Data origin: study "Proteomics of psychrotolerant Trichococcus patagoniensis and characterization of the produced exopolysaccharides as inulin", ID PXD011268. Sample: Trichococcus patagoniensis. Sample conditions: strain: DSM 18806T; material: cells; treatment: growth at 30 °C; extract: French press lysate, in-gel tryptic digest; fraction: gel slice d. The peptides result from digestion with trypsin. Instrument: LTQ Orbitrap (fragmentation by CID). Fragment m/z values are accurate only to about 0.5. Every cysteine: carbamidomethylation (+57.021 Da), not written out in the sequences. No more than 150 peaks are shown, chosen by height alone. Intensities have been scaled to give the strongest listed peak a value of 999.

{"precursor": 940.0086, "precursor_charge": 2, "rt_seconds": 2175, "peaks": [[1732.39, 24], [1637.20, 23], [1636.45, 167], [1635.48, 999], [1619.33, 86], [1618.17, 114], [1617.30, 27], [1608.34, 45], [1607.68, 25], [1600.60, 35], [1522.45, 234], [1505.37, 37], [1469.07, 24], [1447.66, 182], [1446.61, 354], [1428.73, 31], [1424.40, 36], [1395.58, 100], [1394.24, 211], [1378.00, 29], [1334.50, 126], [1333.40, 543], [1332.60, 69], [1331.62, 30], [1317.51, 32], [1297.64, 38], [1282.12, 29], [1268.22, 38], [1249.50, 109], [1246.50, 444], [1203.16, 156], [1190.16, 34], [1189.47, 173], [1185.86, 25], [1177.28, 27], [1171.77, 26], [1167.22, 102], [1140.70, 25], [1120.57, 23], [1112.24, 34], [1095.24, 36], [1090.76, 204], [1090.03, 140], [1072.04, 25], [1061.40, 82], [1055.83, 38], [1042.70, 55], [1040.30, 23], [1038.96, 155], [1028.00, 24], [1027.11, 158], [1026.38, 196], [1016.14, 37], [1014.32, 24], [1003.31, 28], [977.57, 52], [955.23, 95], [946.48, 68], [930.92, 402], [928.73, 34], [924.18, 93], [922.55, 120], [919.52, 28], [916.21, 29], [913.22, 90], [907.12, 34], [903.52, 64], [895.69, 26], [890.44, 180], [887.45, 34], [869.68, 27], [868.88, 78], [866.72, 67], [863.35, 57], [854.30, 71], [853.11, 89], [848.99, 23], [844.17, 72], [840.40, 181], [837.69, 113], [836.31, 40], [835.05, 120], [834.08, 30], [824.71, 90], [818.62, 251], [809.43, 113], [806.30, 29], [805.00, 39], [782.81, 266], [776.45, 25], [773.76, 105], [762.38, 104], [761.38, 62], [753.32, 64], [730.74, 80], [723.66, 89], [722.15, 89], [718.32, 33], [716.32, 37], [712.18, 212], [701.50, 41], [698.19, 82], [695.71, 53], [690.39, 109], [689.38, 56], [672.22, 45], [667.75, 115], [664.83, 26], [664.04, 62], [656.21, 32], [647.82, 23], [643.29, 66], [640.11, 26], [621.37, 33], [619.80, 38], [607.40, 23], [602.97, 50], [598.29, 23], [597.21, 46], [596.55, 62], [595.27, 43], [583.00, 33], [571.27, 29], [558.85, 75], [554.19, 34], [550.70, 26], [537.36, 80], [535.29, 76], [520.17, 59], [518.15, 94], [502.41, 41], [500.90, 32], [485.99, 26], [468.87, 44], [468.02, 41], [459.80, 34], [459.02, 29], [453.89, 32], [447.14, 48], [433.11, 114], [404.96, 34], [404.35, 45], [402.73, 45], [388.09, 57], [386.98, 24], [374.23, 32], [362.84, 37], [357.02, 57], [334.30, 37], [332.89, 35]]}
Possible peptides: {"GFEVISGYADKNIQLPK": 0.99}
Calculated monoisotopic mass: 1877.9887 Da
Error: +7.4 ppm
Share of listed intensity explained: 44%
Bond coverage: 12 of 16
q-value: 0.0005
Protein: dUTP diphosphatase (C8U37_11174, A0A2T5IJL1)
Residues: 5-21
Order not shown by the fragments: G1-F2, E3-V4, N12-I13, P16-K17
Fragment annotation: [(1635.48, "b15"), (1333.40, "y12"), (1246.50, "y11"), (930.92, "parent-H2O 2+"), (1446.61, "y13"), (1522.45, "b14"), (712.18, "y6"), (1394.24, "b13"), (1026.38, "y9"), (1447.66, "y13 M+1"), (840.40, "y7"), (1189.47, "y10"), (1636.45, "b15 M+1"), (1334.50, "y12 M+1"), (835.05, "b8-H2O"), (433.11, "b4"), (837.69, "y15 2+"), (1167.22, "b11"), (955.23, "y8"), (518.15, "a5"), (924.18, "b9"), (723.66, "y13 2+"), (853.11, "b8"), (357.02, "y3"), (672.22, "b7-H2O"), (468.02, "y4-NH3"), (404.96, "a4")]